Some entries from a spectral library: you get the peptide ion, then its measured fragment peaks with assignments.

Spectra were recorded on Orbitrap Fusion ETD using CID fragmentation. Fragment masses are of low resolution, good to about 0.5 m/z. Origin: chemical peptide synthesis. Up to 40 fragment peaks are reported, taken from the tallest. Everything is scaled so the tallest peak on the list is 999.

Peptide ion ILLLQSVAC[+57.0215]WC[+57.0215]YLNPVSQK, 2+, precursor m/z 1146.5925
362.16 (171) [y3+]
508.33 (150)
558.36 (714) [y5+]
559.31 (172) [y5+ isotope]
579.38 (99)
672.37 (683) [y6+]
673.33 (231) [y6+ isotope]
767.45 (113) [b7+]
785.40 (214) [y7+]
948.50 (410) [y8+]
949.45 (214) [y8+ isotope]
977.21 (194) [y16++]
998.55 (116) [b9+]
1108.50 (645) [y9+]
1109.49 (348) [y9+ isotope]
1128.68 (132)
1129.57 (97)
1184.64 (96) [b10+]
1294.59 (532) [y10+]
1295.59 (358) [y10+ isotope]
1454.59 (725) [y11+]
1455.60 (599) [y11+ isotope]
1456.54 (146)
1507.66 (104) [b12+]
1508.65 (155) [y12-NH3+]
1525.62 (999) [y12+]
1526.59 (958) [y12+ isotope]
1527.56 (210)
1603.72 (111) [b13-NH3+]
1620.75 (256) [b13+]
1621.75 (294) [b13+ isotope]
1624.70 (150) [y13+]
1625.67 (162) [y13+ isotope]
1711.70 (235) [y14+]
1712.70 (312)
1734.77 (353) [b14+]
1735.79 (454) [b14+ isotope]
1736.84 (141)
1930.76 (136)
1931.80 (219)
Confidence: 90%

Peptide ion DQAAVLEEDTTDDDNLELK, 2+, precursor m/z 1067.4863
485.27 (156) [b5+ or y4-NH3+]
598.32 (117) [b6+]
727.32 (161) [b7+]
846.43 (196) [y7+]
847.44 (84) [y7+ isotope]
856.39 (186) [b8+]
872.55 (99)
961.37 (337) [y8+]
962.37 (91) [y8+ isotope]
971.44 (88) [b9+]
992.52 (80)
1003.40 (204)
1009.70 (111)
1013.83 (104)
1023.48 (97)
1031.26 (80)
1035.38 (295)
1036.54 (81)
1039.65 (170)
1040.43 (141)
1045.19 (157)
1049.24 (999)
1050.14 (300)
1058.57 (165) [precursor-H2O++]
1155.51 (101) [b11-H2O+]
1163.50 (191) [y10+]
1173.54 (86) [b11+]
1278.50 (398) [y11+]
1279.49 (112) [y11+ isotope]
1386.63 (185)
1407.53 (401) [y12+]
1408.62 (123) [y12+ isotope]
1518.55 (104) [b14+]
1536.60 (379) [y13+]
1537.54 (132) [y13+ isotope]
1649.63 (442) [y14+]
1650.70 (125) [y14+ isotope]
1745.60 (198) [b16+]
1748.71 (93) [y15+]
1874.61 (128) [b17+]
Confidence: 99%

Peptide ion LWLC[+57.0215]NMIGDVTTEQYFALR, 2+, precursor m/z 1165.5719
669.37 (192) [y5+]
797.46 (248) [y6+]
798.50 (127) [y6+ isotope]
801.33 (105) [b6-NH3+]
886.40 (114)
914.42 (275) [b7-NH3+]
926.47 (185) [y7+]
931.41 (238) [b7+]
932.41 (109) [b7+ isotope]
1016.07 (242) [y17++]
1027.48 (313) [y8+]
1028.46 (212) [y8+ isotope]
1030.74 (150)
1090.67 (111)
1101.57 (271)
1102.47 (126)
1103.41 (152) [b9+]
1109.57 (105)
1111.53 (114) [y9-NH3+]
1121.66 (140)
1122.74 (133)
1123.60 (102)
1128.53 (754) [y9+]
1129.53 (405) [y9+ isotope]
1130.59 (130)
1133.73 (223)
1137.77 (330)
1144.27 (149)
1147.59 (370)
1148.45 (255)
1202.56 (175) [b10+]
1227.63 (239) [y10+]
1228.64 (150) [y10+ isotope]
1342.64 (176) [y11+]
1343.68 (151) [y11+ isotope]
1399.64 (999) [y12+]
1400.62 (747) [y12+ isotope]
1401.68 (205)
1512.70 (318) [y13+]
1513.69 (293) [y13+ isotope]
Confidence: 99%